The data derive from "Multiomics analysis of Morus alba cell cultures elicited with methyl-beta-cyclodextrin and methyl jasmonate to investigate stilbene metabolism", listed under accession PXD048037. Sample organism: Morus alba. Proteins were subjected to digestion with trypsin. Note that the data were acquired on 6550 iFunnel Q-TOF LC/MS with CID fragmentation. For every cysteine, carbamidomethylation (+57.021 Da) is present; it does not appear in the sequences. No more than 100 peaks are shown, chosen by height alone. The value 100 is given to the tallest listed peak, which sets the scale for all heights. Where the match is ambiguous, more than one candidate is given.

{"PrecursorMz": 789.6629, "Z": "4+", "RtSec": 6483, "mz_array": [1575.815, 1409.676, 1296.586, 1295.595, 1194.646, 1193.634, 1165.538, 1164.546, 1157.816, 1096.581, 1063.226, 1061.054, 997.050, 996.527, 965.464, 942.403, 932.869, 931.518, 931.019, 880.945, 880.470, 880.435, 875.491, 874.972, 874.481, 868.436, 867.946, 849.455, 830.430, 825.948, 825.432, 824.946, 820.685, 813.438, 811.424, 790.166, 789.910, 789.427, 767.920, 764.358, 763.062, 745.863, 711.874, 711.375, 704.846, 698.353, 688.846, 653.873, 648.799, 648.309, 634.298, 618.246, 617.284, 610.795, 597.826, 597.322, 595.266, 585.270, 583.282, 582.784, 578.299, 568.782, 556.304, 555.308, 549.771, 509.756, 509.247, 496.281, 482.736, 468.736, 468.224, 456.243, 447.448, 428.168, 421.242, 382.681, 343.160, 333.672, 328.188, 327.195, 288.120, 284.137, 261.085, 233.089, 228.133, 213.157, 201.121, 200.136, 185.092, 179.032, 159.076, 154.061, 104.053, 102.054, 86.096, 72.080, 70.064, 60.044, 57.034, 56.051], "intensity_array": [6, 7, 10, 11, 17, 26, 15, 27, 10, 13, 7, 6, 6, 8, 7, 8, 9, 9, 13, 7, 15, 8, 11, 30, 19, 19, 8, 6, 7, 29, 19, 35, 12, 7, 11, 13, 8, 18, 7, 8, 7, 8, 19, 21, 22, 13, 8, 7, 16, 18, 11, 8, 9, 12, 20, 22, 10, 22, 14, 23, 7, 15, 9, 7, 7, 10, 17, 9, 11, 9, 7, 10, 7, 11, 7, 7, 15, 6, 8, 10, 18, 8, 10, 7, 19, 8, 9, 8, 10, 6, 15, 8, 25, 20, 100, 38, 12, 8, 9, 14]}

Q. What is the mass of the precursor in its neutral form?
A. 3154.622 Da, where the mass equals 4 times (m/z − 1.00728).

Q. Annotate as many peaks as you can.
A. [(585.270, "y5"), (698.353, "y6"), (811.424, "y7"), (1096.581, "y9"), (1193.634, "y10"), (597.322, "y10 2+"), (653.873, "y11 2+"), (711.375, "y12 2+"), (767.920, "y13 2+"), (824.946, "y14 2+"), (874.481, "y15 2+"), (931.019, "y16 2+"), (996.527, "y17 2+"), (1061.054, "y18 2+"), (578.299, "b6"), (764.358, "b8"), (382.681, "b8 2+"), (482.736, "b10 2+"), (1164.546, "b12"), (582.784, "b12 2+"), (1295.595, "b13"), (648.309, "b13 2+"), (704.846, "b14 2+"), (867.946, "b17 2+"), (284.137, "y5-H2O 2+"), (509.247, "b11-H2O 2+"), (509.756, "b11-NH3 2+"), (745.863, "b15-NH3 2+"), (159.076, "int TG"), (213.157, "int LV"), (228.133, "int NL"), (288.120, "int TGE"), (343.160, "int NLD"), (456.243, "int NLDI"), (60.044, "imm S"), (70.064, "imm P"), (72.080, "imm V"), (86.096, "imm L/I"), (102.054, "imm E"), (104.053, "imm M"), (583.282, "b12 2+ M+1"), (597.826, "y10 2+ M+1"), (711.874, "y12 2+ M+1"), (931.518, "y16 2+ M+1"), (1194.646, "y10 M+1")]

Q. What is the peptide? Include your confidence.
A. KGGAYTGEISAEMLVNLDIPWVIIGHSER - very high, 99%

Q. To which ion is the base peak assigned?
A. The peak at m/z 86.096 is the ion imm L/I, which here means the immonium ion of leucine or isoleucine.

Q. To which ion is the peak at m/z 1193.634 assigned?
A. Identity of m/z 1193.634: y10 - the last 10 residues (PWVIIGHSER), charge 1+.

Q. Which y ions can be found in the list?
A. y5, y6, y7, y9, y10, y11, y12, y13, y14, y15, y16, y17 and y18.

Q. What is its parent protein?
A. Triosephosphate isomerase, cytosolic (L484_010743, W9S728, Morus notabilis), residues 71 to 99.